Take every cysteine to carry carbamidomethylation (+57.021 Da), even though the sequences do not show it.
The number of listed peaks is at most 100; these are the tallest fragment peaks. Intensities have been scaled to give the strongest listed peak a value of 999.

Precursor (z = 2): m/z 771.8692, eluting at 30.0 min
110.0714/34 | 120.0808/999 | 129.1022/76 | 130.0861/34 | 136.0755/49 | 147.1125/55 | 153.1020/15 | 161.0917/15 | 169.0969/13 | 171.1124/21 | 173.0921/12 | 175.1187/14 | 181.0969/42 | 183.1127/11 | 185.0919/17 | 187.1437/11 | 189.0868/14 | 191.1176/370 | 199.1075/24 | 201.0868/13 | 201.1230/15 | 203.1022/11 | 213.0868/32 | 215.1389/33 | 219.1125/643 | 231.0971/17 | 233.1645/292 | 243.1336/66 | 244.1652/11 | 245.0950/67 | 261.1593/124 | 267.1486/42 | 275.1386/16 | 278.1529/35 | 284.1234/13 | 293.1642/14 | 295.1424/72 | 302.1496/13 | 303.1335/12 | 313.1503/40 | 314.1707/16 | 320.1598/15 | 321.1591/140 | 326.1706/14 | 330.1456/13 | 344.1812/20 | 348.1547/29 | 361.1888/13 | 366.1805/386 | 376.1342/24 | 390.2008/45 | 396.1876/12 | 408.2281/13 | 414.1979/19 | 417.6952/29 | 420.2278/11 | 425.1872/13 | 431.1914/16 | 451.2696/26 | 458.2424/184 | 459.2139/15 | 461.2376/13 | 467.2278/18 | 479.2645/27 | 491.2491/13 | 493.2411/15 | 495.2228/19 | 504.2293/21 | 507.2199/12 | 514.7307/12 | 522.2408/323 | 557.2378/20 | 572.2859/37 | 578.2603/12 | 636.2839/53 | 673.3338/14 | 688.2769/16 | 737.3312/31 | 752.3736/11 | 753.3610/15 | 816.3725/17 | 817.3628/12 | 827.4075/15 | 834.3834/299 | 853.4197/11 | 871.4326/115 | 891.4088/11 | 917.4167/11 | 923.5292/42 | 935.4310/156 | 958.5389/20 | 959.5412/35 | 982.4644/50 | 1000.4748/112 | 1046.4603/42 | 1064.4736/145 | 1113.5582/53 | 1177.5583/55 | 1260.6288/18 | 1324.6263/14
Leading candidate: AFFIETPTNPM(ox)MK [highly likely] or AFFIETPTNPMM(ox)K [less likely]
Monoisotopic mass: 1541.7258 Da; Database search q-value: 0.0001; From protein: Cys/Met metabolism pyridoxal-phosphate-dependent protein (Cthe_2799, A3DJ69); Protein's organism: Acetivibrio thermocellus; Observed mass: 1541.724 Da; Order taken from the database: A1-F2
What each peak is for the leading candidate: 120.0808 imm F; 129.1022 y1-H2O; 130.0861 y1-NH3; 147.1125 y1; 171.1124 internal TP-CO; 181.0969 internal TP-H2O; 191.1176 a2; 199.1075 internal TP; 203.1022 internal ET-CO; 213.0868 internal ET-H2O; 215.1389 internal IE-CO; 219.1125 b2; 231.0971 internal ET; 233.1645 internal FI-CO; 243.1336 internal IE; 245.0950 internal PM(ox); 261.1593 internal FI; 267.1486 internal FF-CO; 278.1529 y2; 295.1424 internal FF; 313.1503 internal PTN; 326.1706 internal IET-H2O; 344.1812 internal IET; 361.1888 y3-CH4SO; 366.1805 b3; 376.1342 internal PM(ox)M; 390.2008 internal FIE; 408.2281 internal FFI; 414.1979 internal TPTN; 417.6952 y7++; 425.1872 y3; 451.2696 a4; 458.2424 y4-CH4SO; 459.2139 y8-H2O++; 479.2645 b4; 491.2491 internal FIET; 504.2293 y4-H2O; 522.2408 y4; 557.2378 internal PTNPM(ox); 572.2859 y5-CH4SO; 636.2839 y5; 673.3338 y6-CH4SO; 688.2769 internal PTNPM(ox)M; 737.3312 y6; 816.3725 y7-H2O; 817.3628 y7-NH3; 834.3834 y7; 871.4326 y8-CH4SO; 917.4167 y8-H2O; 935.4310 y8; 1000.4748 y9-CH4SO; 1046.4603 y9-H2O; 1064.4736 y9; 1113.5582 y10-CH4SO; 1177.5583 y10; 1260.6288 y11-CH4SO; 1324.6263 y11

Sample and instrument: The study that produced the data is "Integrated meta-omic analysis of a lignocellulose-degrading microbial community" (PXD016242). The sample: organism: SEM1b microbial consortium (Ruminiclostridium thermocellum, Coprothermobacter proteolyticus, Methanothermobacter thermautotrophicus and others); material: cells from culture; medium: spruce cellulose medium; time: 13 h. Proteins were digested with trypsin. Instrument and fragmentation method: Q Exactive, HCD.